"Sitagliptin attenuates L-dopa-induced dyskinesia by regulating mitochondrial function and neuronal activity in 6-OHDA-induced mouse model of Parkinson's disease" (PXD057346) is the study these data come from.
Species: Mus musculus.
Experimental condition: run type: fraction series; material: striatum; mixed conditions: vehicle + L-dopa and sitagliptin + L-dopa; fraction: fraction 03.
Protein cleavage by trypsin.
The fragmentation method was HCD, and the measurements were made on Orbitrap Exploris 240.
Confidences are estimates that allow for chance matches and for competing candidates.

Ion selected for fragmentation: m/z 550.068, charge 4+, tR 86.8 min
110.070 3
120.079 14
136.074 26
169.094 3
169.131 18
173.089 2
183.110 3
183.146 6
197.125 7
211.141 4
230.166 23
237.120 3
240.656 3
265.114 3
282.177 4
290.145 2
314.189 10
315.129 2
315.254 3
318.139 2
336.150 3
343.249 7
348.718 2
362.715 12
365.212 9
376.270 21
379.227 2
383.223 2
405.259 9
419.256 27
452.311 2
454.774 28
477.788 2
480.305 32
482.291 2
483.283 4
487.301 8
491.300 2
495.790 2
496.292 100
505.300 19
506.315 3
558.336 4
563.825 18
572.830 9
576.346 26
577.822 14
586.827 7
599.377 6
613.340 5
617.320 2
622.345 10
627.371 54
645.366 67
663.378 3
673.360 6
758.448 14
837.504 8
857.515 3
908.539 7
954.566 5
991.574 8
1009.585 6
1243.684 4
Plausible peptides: unknown